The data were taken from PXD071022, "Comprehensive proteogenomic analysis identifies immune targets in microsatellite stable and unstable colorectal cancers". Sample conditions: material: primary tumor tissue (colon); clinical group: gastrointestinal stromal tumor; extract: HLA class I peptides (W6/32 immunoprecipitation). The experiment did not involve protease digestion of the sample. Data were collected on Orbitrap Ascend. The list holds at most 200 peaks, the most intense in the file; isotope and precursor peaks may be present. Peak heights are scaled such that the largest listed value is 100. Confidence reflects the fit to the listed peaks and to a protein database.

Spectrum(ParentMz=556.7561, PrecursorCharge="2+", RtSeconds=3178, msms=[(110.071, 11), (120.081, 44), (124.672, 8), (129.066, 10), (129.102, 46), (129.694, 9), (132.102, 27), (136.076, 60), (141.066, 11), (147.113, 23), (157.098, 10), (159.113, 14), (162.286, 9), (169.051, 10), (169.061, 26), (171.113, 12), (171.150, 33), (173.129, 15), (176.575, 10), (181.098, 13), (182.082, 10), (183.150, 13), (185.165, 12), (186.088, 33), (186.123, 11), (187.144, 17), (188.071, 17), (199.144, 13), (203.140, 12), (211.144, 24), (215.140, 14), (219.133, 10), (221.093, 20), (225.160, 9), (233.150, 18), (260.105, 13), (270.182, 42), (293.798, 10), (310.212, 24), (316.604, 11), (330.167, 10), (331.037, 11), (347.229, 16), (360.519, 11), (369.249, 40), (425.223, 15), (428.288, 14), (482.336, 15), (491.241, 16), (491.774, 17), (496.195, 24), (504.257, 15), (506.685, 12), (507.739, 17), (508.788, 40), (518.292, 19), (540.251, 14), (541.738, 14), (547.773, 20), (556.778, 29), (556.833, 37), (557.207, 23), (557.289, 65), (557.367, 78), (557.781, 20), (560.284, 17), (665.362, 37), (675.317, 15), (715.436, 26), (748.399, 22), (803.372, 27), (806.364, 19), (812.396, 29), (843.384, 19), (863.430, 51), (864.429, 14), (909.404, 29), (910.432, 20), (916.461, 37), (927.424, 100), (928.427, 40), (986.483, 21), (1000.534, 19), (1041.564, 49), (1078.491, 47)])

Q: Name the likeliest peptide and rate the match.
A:
* GQDM(+15.99)FRETI (0.99)

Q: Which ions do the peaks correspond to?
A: y1 (132.102); y2 (233.150); y4 (518.292); y5 (665.362); y6 (812.396); y7 (927.424); b2 (186.088); y2-18 (215.140); y6-64 (748.399); y7-64 (863.430); b2-17 (169.061); imm. F (120.081); y7-64 13C (864.429); y7 13C (928.427)

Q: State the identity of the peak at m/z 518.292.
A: The annotation at m/z 518.292 is y4, which stands for the last 4 residues (RETI), charge 1+.

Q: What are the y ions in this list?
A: y1, y2, y4, y5, y6 and y7.

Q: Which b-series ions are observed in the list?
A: b2.

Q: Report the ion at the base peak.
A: m/z 927.424 corresponds to y7, i.e. the last 7 residues (DMFRETI), charge 1+.